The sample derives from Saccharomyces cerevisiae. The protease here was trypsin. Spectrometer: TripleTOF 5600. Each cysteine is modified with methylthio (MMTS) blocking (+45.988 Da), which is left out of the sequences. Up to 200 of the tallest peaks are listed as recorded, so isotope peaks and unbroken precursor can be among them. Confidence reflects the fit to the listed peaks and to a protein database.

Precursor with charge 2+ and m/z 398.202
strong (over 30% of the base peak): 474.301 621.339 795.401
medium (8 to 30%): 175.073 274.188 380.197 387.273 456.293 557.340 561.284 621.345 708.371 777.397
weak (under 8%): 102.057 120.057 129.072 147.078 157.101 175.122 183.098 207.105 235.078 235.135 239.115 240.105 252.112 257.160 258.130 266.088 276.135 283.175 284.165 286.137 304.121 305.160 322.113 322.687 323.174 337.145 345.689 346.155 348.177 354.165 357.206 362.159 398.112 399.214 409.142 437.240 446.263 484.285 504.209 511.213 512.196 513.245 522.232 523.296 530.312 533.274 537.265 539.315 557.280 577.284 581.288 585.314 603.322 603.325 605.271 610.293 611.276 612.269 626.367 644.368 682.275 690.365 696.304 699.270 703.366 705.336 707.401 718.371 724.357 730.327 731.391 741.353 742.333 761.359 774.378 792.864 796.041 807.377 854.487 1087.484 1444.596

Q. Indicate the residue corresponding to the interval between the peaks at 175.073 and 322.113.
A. The gap amounts to 147.040; the matching residue is methionine (M) with oxidation at residue mass 147.035.

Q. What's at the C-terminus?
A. Arginine (R)

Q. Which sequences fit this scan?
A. SSM[+15.9949]SLVR, 99%

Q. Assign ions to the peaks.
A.
y(1) +R	175.122
y(2) +V	274.188
y(3) +L	387.273
y(4) +S	474.301
y(5) +M[+15.9949]	621.339
y(6) +S	708.371
b(2) +SS	175.073
b(3) +M[+15.9949]	322.113
b(4) +S	409.142
b(5) +L	522.232
y(2)-NH3	257.160
y(4)-H2O	456.293
y(5)-CH4SO	557.340
y(5)-H2O	603.325
y(6)-H2O	690.365
y(6)-H2O++	345.689
b(5)-H2O	504.209
a(2)	147.078